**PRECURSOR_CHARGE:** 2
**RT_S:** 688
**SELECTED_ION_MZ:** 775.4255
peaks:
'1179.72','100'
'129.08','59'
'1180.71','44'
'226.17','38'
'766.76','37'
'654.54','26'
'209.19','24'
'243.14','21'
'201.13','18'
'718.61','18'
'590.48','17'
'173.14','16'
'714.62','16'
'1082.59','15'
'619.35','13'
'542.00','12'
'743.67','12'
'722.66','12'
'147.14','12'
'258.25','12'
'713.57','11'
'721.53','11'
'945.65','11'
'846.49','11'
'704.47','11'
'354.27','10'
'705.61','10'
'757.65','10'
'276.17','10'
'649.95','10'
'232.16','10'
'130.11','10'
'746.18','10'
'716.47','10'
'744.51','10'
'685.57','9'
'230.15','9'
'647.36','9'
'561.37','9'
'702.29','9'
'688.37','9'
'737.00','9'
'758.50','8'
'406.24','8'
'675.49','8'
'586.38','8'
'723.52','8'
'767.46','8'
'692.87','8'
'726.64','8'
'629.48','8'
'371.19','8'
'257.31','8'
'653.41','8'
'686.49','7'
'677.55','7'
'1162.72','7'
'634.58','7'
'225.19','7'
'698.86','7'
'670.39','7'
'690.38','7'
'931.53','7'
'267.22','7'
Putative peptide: NKKPHVQVNVGSDK [99%]
PTMs: none | Formula: C66H112N22O21 | Intensity explained: 55% | Bonds covered: 8 of 13 | Taxon: Exaiptasia diaphana | Observed mass: 1548.836 Da
Identified fragments:
* 129.08 = y1-H2O
* 147.14 = y1
* 225.19 = b2-H2O
* 226.17 = b2-NH3
* 243.14 = b2
* 354.27 = b3-NH3
* 371.19 = b3
* 406.24 = y4
* 542.00 = y10++
* 590.48 = y11++
* 619.35 = y6
* 654.54 = y12++
* 704.47 = b6
* 718.61 = y13++ or y7
* 766.76 = prec-H2O++
* 846.49 = y8
* 931.53 = b8
* 945.65 = y9
* 1082.59 = y10
* 1162.72 = y11-NH3
* 1179.72 = y11
* 1180.71 = y11 isotope

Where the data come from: The sample was sourced from Exaiptasia diaphana. Recorded for this sample: material: host tissue fraction (symbionts removed). Protease: trypsin. The measurements used Orbitrap Fusion Lumos as the mass spectrometer and HCD for fragmentation. Fragment masses are of low resolution, good to about 0.5 m/z.